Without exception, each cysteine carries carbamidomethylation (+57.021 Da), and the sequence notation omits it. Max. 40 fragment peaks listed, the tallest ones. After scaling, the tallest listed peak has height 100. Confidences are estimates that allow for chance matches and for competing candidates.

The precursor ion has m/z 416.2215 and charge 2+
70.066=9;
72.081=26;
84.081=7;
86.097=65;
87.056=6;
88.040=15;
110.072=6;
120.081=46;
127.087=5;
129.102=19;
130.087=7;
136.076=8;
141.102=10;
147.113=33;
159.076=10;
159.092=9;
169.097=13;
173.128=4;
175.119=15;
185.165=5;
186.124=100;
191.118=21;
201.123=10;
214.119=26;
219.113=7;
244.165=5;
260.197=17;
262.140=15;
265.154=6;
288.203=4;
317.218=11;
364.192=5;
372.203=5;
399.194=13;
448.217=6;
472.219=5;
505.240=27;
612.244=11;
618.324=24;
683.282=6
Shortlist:
#1 NVIGWDK, 0.99
Molecular formula: C38H58N10O11
Precursor mass error: -0.2 ppm
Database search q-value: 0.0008
Precursor neutral mass: 830.428 Da
Order taken from the database: N1-V2
Annotation:
  72.081 imm. V
  84.081 imm. K-NH3
  86.097 imm. L/I
  87.056 a1
  88.040 imm. D
  129.102 y1-H2O
  130.087 y1-NH3
  147.113 y1
  159.092 imm. W
  186.124 a2
  214.119 b2
  262.140 y2
  448.217 y3
  472.219 internal IGWD
  505.240 y4
  618.324 y5

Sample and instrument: The specimen is from Psylliodes chrysocephalus. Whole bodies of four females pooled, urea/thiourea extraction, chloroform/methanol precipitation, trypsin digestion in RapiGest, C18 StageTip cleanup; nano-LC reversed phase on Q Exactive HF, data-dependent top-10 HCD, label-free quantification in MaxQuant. Cleavage enzyme: trypsin. MS2 fragmentation method: HCD.